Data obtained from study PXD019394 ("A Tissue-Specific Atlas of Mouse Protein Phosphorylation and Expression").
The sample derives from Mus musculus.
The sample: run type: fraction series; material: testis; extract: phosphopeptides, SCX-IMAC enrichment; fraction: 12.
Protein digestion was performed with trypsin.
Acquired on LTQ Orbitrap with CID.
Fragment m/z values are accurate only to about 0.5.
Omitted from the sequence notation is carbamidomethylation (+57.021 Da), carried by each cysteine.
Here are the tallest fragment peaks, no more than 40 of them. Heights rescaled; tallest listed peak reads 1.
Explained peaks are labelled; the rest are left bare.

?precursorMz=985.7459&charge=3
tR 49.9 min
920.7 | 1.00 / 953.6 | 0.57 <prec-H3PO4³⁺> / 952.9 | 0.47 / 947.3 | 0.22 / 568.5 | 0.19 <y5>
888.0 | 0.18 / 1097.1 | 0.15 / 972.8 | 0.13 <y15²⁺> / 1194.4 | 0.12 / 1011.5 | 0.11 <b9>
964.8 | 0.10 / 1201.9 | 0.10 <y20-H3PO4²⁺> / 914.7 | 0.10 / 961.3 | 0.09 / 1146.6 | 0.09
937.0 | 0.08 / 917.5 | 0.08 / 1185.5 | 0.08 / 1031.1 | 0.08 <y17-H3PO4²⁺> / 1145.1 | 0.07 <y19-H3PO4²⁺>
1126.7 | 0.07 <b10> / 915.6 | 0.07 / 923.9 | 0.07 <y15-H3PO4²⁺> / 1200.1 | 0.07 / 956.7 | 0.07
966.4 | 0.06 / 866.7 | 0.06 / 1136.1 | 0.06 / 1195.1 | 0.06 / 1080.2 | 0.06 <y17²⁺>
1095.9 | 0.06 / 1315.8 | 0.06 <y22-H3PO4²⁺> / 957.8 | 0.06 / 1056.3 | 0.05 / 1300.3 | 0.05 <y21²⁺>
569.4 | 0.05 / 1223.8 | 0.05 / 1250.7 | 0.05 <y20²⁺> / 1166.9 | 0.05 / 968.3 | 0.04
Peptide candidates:
1) KVEVIDLTIDS[+79.9663]S[+79.9663]S[+79.9663]DEEEEEPPAKR - 75%
Neutral mass: 2954.216 Da